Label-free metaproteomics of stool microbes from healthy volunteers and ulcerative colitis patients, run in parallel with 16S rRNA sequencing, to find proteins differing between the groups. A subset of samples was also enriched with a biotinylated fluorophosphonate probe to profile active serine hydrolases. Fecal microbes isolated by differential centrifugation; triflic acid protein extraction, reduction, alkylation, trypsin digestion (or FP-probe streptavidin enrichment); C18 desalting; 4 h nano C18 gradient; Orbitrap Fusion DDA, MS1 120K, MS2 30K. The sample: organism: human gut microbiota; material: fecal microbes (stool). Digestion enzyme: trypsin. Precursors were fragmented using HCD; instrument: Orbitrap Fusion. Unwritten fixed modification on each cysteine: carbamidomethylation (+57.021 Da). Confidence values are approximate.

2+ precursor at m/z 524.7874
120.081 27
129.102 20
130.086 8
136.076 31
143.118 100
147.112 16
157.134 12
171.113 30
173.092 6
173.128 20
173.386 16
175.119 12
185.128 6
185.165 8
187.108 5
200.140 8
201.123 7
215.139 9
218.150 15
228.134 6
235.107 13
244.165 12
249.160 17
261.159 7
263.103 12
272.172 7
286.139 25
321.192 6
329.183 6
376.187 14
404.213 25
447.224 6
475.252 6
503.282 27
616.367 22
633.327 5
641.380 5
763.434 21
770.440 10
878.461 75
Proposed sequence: AVDFLVGEAK [99%]
Modifications: none
Molecular formula: C48H77N11O15
Calculated monoisotopic mass: 1047.5601 Da
Share of listed intensity explained: 71%
Bond coverage: 7 of 9
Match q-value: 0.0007
Stretches of unproven order: A1-V2, G7-E8
Ion assignments: 120.081 is immonium F, 129.102 is y1-H2O, 130.086 is y1-NH3, 143.118 is a2, 147.112 is y1, 171.113 is b2, 200.140 is y2-H2O, 201.123 is y2-NH3, 218.150 is y2, 235.107 is int DF-CO, 261.159 is int FL, 263.103 is int DF, 286.139 is b3, 329.183 is y3-H2O, 376.187 is int DFL, 404.213 is y4, 475.252 is int VDFL, 503.282 is y5, 616.367 is y6, 763.434 is y7, 878.461 is y8